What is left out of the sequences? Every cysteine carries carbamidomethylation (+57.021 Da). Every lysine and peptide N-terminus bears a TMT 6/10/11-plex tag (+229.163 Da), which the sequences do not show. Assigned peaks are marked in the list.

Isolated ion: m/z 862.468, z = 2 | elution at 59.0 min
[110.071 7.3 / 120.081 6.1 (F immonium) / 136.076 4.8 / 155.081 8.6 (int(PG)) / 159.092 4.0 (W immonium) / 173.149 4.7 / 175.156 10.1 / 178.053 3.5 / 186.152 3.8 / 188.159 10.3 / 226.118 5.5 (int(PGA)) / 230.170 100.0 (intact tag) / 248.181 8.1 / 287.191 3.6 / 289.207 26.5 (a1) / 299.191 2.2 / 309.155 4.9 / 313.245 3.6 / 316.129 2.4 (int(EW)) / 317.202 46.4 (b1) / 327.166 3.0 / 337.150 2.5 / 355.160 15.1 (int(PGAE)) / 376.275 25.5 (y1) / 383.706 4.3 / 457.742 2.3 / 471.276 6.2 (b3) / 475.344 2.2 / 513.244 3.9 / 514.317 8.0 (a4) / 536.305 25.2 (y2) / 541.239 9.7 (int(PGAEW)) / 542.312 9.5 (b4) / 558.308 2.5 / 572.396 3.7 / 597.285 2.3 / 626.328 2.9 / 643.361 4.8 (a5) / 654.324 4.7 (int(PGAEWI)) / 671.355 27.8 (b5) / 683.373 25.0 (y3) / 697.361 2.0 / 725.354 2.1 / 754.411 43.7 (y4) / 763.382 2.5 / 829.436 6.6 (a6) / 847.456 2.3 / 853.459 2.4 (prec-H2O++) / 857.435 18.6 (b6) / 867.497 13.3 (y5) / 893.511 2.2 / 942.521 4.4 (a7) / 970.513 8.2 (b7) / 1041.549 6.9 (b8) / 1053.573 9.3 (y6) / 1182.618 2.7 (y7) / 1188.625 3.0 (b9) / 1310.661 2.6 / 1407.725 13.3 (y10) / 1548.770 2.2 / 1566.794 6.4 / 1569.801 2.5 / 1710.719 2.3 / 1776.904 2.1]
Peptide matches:
#1 SPGAEWIAFCK, probability 99%
PTMs: only the fixed ones | Formula: C74[13C]8H124N16[15N]2O20S | Bonds covered: 9 of 10 | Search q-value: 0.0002 | Neutral mass: 1722.921 Da | Stretches of unproven order: P2-G3

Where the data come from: Proteins were subjected to digestion with trypsin.